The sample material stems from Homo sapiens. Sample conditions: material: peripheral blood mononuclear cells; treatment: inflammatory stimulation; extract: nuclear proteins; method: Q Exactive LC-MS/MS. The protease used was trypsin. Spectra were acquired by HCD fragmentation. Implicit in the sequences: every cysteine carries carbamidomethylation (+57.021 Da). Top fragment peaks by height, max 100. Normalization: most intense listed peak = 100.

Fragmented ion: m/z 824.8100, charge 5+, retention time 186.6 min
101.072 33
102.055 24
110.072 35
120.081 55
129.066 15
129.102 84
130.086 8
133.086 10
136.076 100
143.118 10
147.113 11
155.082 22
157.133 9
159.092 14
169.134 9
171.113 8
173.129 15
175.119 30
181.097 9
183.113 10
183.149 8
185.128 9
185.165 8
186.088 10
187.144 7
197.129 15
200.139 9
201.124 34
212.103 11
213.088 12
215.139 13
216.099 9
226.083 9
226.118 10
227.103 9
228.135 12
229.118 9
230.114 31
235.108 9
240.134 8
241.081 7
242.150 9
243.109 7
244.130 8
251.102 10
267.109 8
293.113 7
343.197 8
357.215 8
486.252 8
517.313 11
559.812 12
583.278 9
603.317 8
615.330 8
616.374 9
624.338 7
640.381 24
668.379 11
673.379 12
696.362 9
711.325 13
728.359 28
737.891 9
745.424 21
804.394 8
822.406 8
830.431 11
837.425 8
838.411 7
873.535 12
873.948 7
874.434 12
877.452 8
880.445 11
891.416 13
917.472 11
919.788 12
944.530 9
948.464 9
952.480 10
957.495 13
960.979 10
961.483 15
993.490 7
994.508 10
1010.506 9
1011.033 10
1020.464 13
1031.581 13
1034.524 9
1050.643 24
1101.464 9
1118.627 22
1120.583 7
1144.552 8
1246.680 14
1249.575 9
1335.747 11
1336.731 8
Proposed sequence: KDIENQYETQITQIEHEVSSSGQEVQSSAKEVTQLR as its M+1 isotope (90%)
Mods: none | Intensity explained: 42% | Protein match: Keratin, type I cytoskeletal 9 (KRT9, P35527) | Residues whose order the peaks leave open: K1-D2, N5-Q6, T9-Q10, T12-E17, G22-Q23, S28-K30, T33-L35
Assigned peaks: y1 (175.119), y4 (517.313), y5 (616.374), y6 (745.424), y9 (1031.581), y10 (1118.627), y10^2 (559.812), y11 (1246.680), y12^2 (673.379), y13^2 (737.891), y15^2 (830.431), y16^2 (873.948), y17^2 (917.472), y18^2 (960.979), y19^2 (1010.506), y25^3 (919.788), y26^3 (957.495), b2 (244.130), b3 (357.215), b4 (486.252), b6 (728.359), b7 (891.416), b8 (1020.464), b10 (1249.575), y11-NH3^2 (615.330), y18-NH3^2 (952.480), b2-H2O (226.118), b2-NH3 (227.103), b5-NH3 (583.278), b6-NH3 (711.325), internal TQI (343.197), imm(Q) (101.072), imm(E) (102.055), imm(H) (110.072), imm(Y) (136.076), y18^2 M+1 (961.483)